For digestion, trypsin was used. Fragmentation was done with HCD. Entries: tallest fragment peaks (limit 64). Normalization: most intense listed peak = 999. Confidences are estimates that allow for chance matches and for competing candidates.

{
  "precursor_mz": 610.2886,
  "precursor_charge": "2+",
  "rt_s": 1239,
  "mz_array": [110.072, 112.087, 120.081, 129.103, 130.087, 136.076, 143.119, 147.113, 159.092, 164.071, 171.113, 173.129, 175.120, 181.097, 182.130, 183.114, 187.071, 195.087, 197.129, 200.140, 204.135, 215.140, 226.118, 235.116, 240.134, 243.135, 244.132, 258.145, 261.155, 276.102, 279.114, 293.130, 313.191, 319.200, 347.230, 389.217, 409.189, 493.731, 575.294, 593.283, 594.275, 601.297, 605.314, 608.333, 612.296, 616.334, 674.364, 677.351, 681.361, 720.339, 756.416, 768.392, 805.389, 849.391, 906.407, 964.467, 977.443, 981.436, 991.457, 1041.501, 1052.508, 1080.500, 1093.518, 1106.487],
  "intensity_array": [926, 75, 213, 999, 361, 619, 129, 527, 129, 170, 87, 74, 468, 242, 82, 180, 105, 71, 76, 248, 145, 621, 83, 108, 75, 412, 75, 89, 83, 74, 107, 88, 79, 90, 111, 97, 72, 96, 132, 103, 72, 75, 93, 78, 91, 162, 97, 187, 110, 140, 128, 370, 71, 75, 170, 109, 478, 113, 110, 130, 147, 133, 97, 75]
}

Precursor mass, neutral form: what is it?
A neutral mass of 1218.563 Da follows from (m/z − 1.00728) × 2.

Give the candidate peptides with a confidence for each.
#1 LEAGEDEESLK	almost certain, 99%

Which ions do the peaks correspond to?
y1-H2O at 129.103 | y1-NH3 at 130.087 | y1 at 147.113 | a2 at 215.140 | b2 at 243.135 | y3 at 347.230 | y5 at 605.314 | y6 at 720.339 | y7 at 849.391 | y8 at 906.407 | y9 at 977.443 | y10 at 1106.487

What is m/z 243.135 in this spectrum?
Ion: b2. m/z: 243.135. Corresponds to the first 2 residues (LE), charge 1+.

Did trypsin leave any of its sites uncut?
No missed cleavages.

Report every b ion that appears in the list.
b2.

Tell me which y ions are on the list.
y1, y3, y5, y6, y7, y8, y9 and y10.